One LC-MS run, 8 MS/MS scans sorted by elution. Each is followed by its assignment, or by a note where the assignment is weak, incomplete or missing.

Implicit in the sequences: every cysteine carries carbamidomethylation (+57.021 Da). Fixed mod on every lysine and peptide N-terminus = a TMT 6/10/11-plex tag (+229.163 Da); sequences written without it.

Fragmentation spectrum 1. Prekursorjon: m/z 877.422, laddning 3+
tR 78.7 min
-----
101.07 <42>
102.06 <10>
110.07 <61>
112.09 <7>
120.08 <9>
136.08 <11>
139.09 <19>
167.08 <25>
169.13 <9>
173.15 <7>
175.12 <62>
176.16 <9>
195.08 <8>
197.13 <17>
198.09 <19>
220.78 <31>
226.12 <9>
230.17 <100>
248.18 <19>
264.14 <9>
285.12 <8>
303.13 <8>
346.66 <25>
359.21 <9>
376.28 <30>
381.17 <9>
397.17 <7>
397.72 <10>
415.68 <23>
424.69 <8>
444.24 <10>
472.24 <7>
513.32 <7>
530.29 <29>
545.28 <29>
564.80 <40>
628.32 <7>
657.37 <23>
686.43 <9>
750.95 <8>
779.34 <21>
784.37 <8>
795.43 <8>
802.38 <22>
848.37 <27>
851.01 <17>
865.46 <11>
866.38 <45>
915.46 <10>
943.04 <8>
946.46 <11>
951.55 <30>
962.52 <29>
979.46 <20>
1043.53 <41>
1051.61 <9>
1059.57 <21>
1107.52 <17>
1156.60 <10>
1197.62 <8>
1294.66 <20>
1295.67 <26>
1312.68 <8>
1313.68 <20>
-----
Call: EADM[Oxidation]SSIQIPSS[Phospho]PPAHGSPQLR [probable, 90%]; or EADM[Oxidation]SSIQIPS[Phospho]SPPAHGSPQLR [unlikely, 5%]
Positional isomers that this scan does not fully resolve.
Theoretical neutral mass: 2629.2410 Da
Explained intensity: 58%
Matched peaks, assuming the first: [(175.12, "y1 +R"), (513.32, "y4 +PQL"), (657.37, "y6 +GS"), (397.72, "y7^2 +H"), (865.46, "y8 +A"), (962.52, "y9 +P"), (1059.57, "y10 +P"), (530.29, "y10^2"), (359.21, "b1 +E"), (545.28, "b3 +AD"), (779.34, "b5 +M[Oxidation]S"), (866.38, "b6 +S"), (979.46, "b7 +I"), (1107.52, "b8 +Q"), (564.80, "y11-98^2"), (1312.68, "y13-98"), (802.38, "b6-64"), (848.37, "b6-18"), (915.46, "b7-64"), (1043.53, "b8-64"), (1156.60, "b9-64"), (101.07, "immonium Q"), (102.06, "immonium E"), (110.07, "immonium H"), (112.09, "immonium R-17"), (230.17, "intact tag")]

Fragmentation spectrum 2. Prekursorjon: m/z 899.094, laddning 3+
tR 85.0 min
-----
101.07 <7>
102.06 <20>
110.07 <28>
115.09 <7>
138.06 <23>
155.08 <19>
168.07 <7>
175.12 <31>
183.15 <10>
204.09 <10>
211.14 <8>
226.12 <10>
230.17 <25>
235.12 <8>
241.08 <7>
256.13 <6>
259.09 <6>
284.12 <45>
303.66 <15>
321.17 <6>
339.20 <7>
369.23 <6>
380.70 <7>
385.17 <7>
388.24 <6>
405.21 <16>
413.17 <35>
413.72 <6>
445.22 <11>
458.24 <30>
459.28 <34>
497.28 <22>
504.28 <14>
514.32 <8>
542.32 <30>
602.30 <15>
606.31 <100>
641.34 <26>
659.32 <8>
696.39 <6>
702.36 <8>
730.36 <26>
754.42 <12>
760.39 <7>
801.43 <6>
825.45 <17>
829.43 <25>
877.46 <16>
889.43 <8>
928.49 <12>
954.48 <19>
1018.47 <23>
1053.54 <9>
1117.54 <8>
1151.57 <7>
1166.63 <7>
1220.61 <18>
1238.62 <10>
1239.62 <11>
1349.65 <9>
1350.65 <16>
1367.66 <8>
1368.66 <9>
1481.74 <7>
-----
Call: GTAM[Oxidation]PGEEVLESS[Phospho]QEALHVTER [likely, 80%]; or GTAM[Oxidation]PGEEVLES[Phospho]SQEALHVTER [unlikely, 15%]
Positional isomers that this scan does not fully resolve.
Matched peaks, assuming the first: [(175.12, "y1 +R"), (405.21, "y3 +TE"), (504.28, "y4 +V"), (641.34, "y5 +H"), (321.17, "y5^2"), (754.42, "y6 +L"), (388.24, "b2 +GT"), (459.28, "b3 +A"), (606.31, "b4 +M[Oxidation]"), (760.39, "b6 +PG"), (889.43, "b7 +E"), (1018.47, "b8 +E"), (1117.54, "b9 +V"), (1151.57, "y10-98"), (1238.62, "y11-98"), (1367.66, "y12-98"), (542.32, "b4-64"), (696.39, "b6-64"), (954.48, "b8-64"), (1053.54, "b9-64"), (1166.63, "b10-64"), (284.12, "internal-PGE"), (413.17, "internal-PGEE"), (101.07, "immonium Q"), (102.06, "immonium E"), (110.07, "immonium H"), (230.17, "intact tag"), (1239.62, "y11-98 isotope"), (1368.66, "y12-98 isotope")]

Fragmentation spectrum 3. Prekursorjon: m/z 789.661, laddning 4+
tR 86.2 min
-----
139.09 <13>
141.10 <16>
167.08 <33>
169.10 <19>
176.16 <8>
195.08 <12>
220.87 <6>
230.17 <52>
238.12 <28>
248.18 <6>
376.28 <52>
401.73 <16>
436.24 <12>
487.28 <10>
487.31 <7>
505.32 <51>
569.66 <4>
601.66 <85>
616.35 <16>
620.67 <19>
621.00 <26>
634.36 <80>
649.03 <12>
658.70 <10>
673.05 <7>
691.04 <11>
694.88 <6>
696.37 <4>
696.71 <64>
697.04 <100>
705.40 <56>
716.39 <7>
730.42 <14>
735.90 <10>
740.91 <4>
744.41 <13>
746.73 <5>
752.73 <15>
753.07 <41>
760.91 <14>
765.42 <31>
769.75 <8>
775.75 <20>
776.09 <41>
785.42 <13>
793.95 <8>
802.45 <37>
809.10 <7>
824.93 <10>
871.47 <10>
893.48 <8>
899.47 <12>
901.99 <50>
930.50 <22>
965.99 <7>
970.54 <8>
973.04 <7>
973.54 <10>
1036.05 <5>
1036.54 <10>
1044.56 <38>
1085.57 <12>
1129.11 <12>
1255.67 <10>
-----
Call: GSGREEEKGVVTNGLDVS[Phospho]PAEEK isolated at M+1 [probable, 90%]
Theoretical neutral mass: 3153.6163 Da
Explained intensity: 47%
Matched peaks: [(376.28, "y1 +K"), (505.32, "y2 +E"), (634.36, "y3 +E"), (705.40, "y4 +A"), (802.45, "y5 +P"), (401.73, "y5^2"), (716.39, "b5"), (694.88, "b9^2"), (744.41, "b10^2 +V"), (793.95, "b11^2 +V"), (696.37, "b16^3"), (487.31, "y2-18"), (616.35, "y3-18"), (785.42, "y5-17"), (871.47, "y6-98"), (436.24, "y6-98^2"), (970.54, "y7-98"), (1085.57, "y8-98"), (1255.67, "y10-98"), (735.90, "b10-17^2"), (230.17, "intact tag"), (696.71, "b16^3 isotope"), (697.04, "b16^3 2nd isotope")]

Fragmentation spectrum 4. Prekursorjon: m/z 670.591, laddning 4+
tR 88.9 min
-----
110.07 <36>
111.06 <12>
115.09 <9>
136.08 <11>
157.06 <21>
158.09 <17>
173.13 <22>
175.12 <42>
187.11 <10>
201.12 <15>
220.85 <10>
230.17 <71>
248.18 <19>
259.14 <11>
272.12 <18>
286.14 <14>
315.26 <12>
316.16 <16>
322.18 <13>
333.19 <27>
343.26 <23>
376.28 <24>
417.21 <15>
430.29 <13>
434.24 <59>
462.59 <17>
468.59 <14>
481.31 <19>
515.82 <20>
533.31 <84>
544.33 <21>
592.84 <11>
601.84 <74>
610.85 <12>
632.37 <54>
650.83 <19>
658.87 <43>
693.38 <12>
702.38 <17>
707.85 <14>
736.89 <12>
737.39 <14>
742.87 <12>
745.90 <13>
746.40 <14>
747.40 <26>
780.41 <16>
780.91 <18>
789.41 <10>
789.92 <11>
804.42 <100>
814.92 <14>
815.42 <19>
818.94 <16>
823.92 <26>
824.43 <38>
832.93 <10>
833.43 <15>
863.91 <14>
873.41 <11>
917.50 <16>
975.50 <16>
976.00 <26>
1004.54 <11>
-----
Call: LSSSKS[Phospho]GDNSSSSLGDVVTGTR [likely, 75%]; or LSS[Phospho]SKSGDNSSSSLGDVVTGTR [unlikely, 15%]; or LSSS[Phospho]KSGDNSSSSLGDVVTGTR [unlikely, 10%]
Positional isomers that this scan does not fully resolve.
Matched peaks, assuming the first: [(175.12, "y1 +R"), (333.19, "y3 +GT"), (434.24, "y4 +T"), (533.31, "y5 +V"), (632.37, "y6 +V"), (747.40, "y7 +D"), (804.42, "y8 +G"), (917.50, "y9 +L"), (1004.54, "y10 +S"), (343.26, "b1 +L"), (430.29, "b2 +S"), (481.31, "b5^2 +SSK"), (650.83, "b8^2 +S[Phospho]GD"), (707.85, "b9^2 +N"), (158.09, "y1-17"), (259.14, "y2-17"), (316.16, "y3-17"), (417.21, "y4-17"), (515.82, "b6-98^2"), (544.33, "b7-98^2"), (601.84, "b8-98^2"), (658.87, "b9-98^2"), (702.38, "b10-98^2"), (745.90, "b11-98^2"), (789.41, "b12-98^2"), (832.93, "b13-98^2"), (975.50, "b16-98^2"), (315.26, "a1"), (173.13, "internal-SL-28"), (201.12, "internal-SL"), (272.12, "internal-GDV"), (286.14, "internal-LGD"), (230.17, "intact tag"), (746.40, "b11-98^2 isotope"), (789.92, "b12-98^2 isotope"), (833.43, "b13-98^2 isotope"), (976.00, "b16-98^2 isotope")]

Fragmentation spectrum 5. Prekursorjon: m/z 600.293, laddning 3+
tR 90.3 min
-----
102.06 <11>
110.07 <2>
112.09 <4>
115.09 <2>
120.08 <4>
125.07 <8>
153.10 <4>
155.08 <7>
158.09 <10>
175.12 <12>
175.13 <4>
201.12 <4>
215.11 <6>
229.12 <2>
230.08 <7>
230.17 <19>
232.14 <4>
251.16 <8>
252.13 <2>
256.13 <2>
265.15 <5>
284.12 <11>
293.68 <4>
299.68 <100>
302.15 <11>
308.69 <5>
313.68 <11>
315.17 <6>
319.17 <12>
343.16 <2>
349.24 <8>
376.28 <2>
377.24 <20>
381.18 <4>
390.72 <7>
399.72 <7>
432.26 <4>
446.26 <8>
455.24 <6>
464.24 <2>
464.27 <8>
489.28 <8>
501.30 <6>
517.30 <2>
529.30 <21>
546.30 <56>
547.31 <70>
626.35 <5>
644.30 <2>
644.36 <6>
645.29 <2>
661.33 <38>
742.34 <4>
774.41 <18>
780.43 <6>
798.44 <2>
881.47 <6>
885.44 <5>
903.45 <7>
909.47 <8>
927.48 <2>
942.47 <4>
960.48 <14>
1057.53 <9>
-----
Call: FST[Phospho]PPGELDGGISGR [probable, 95%]
Theoretical neutral mass: 1797.8501 Da
Explained intensity: 65%
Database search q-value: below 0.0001
Matched peaks: [(175.12, "y1 +R"), (232.14, "y2 +G"), (319.17, "y3 +S"), (432.26, "y4 +I"), (489.28, "y5 +G"), (546.30, "y6 +G"), (661.33, "y7 +D"), (774.41, "y8 +L"), (903.45, "y9 +E"), (960.48, "y10 +G"), (1057.53, "y11 +P"), (377.24, "b1 +F"), (464.27, "b2 +S"), (645.29, "b3 +T[Phospho]"), (742.34, "b4 +P"), (158.09, "y1-17"), (215.11, "y2-17"), (302.15, "y3-17"), (644.30, "y7-17"), (885.44, "y9-18"), (942.47, "y10-18"), (446.26, "b2-18"), (547.31, "b3-98"), (644.36, "b4-98"), (798.44, "b6-98"), (927.48, "b7-98"), (349.24, "a1"), (155.08, "internal-PG"), (201.12, "internal-IS"), (229.12, "internal-LD"), (230.08, "internal-DGG"), (252.13, "internal-PPG"), (284.12, "internal-PGE"), (315.17, "internal-GGIS"), (343.16, "internal-LDGG"), (381.18, "internal-PPGE"), (102.06, "immonium E"), (112.09, "immonium R-17"), (120.08, "immonium F"), (230.17, "intact tag")]

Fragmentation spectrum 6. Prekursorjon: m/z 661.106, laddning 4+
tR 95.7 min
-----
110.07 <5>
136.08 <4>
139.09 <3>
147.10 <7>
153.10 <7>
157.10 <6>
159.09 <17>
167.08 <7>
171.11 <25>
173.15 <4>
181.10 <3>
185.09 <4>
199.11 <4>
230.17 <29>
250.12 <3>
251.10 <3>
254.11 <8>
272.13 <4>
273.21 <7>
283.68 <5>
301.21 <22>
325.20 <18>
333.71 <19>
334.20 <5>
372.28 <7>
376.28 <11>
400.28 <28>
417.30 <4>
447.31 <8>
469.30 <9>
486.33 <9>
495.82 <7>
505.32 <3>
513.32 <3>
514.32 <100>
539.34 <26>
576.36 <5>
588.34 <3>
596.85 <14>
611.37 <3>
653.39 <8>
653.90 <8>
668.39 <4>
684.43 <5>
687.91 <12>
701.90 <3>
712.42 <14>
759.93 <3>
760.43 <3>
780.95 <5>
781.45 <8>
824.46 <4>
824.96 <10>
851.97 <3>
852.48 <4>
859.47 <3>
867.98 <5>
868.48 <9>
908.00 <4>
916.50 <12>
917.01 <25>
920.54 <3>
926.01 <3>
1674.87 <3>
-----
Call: AVNPTPSSWS[Phospho]LDSGKEAK [probable, 95%]
Theoretical neutral mass: 2640.3769 Da
Explained intensity: 76%
Matched peaks: [(376.28, "y1 +K"), (447.31, "y2 +A"), (576.36, "y3 +E"), (495.82, "y5^2 +GK"), (539.34, "y6^2 +S"), (596.85, "y7^2 +D"), (653.39, "y8^2 +L"), (301.21, "b1 +A"), (400.28, "b2 +V"), (514.32, "b3 +N"), (611.37, "b4 +P"), (712.42, "b5 +T"), (588.34, "y7-17^2"), (687.91, "y9-98^2"), (780.95, "y10-98^2"), (824.46, "y11-98^2"), (867.98, "y12-98^2"), (916.50, "y13-98^2"), (273.21, "a1"), (372.28, "a2"), (486.33, "a3"), (684.43, "a5"), (157.10, "internal-PS-28"), (167.08, "internal-PS-18"), (171.11, "internal-PT-28"), (181.10, "internal-PT-18"), (185.09, "internal-PS"), (199.11, "internal-PT"), (254.11, "internal-PSS-18"), (272.13, "internal-PSS"), (159.09, "immonium W"), (230.17, "intact tag"), (653.90, "y8^2 isotope"), (781.45, "y10-98^2 isotope"), (868.48, "y12-98^2 isotope"), (917.01, "y13-98^2 isotope")]

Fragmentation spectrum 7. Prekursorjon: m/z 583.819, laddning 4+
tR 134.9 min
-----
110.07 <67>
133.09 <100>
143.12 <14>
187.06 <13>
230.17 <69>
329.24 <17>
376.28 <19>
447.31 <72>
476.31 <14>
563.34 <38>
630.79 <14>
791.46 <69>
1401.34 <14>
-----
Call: VFSLDVPDHPT[Phospho]PTGLAK [likely, 65%]; or VFSLDVPDHPTPT[Phospho]GLAK [unlikely, 20%]
Positional isomers that this scan does not fully resolve.
Matched peaks, assuming the first: [(376.28, "y1 +K"), (447.31, "y2 +A"), (329.24, "b1 +V"), (476.31, "b2 +F"), (563.34, "b3 +S"), (791.46, "b5 +LD"), (110.07, "immonium H"), (230.17, "intact tag")]

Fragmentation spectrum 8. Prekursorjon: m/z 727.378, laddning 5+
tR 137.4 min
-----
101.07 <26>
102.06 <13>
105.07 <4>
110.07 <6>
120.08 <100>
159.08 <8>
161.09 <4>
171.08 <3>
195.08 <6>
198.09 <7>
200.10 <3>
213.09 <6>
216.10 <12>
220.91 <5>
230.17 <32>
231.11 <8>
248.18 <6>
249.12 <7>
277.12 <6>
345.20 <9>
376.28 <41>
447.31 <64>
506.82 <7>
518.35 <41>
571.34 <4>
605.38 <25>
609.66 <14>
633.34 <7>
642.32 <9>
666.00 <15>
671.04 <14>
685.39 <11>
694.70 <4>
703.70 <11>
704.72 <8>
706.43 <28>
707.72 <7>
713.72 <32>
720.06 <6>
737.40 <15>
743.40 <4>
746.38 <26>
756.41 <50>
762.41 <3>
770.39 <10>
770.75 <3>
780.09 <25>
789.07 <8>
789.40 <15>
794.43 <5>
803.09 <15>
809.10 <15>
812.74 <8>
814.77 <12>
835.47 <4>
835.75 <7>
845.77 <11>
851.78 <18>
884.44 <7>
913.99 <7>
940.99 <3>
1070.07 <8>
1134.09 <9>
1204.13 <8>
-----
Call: DQKLS[Phospho]ELDDRADALQAGASQFETSAAK [confident, 99%]
Theoretical neutral mass: 3631.8339 Da
Explained intensity: 61%
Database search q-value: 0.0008
Matched peaks: [(376.28, "y1 +K"), (447.31, "y2 +A"), (518.35, "y3 +A"), (605.38, "y4 +S"), (706.43, "y5 +T"), (835.47, "y6 +E"), (345.20, "b1 +D"), (642.32, "b12^3"), (666.00, "b13^3 +A"), (703.70, "b14^3 +L"), (746.38, "b15^3 +Q"), (789.07, "b17^3 +AG"), (812.74, "b18^3 +A"), (884.44, "b20^3 +SQ"), (506.82, "b5-98^2"), (571.34, "b6-98^2"), (685.39, "b8-98^2"), (913.99, "b12-98^2"), (1070.07, "b15-98^2"), (159.08, "internal-AS"), (198.09, "internal-SQ-18"), (200.10, "internal-QA"), (216.10, "internal-SQ"), (249.12, "internal-FE-28"), (277.12, "internal-FE"), (101.07, "immonium Q"), (102.06, "immonium E"), (120.08, "immonium F"), (230.17, "intact tag"), (789.40, "b17^3 isotope")]

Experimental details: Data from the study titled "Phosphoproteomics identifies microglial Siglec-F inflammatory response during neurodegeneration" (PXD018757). Sample source (organism): Mus musculus. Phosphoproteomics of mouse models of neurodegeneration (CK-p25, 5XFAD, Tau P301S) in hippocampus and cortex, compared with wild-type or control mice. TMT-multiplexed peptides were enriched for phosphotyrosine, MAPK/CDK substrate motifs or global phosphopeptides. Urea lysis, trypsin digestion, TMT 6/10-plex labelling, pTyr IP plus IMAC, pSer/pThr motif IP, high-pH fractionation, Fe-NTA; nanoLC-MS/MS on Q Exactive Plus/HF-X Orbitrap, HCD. Recorded for this sample: method: TMT labelled, phosphopeptide enrichment, LC-MS/MS. Protease used: trypsin. Fragmentation mode: HCD.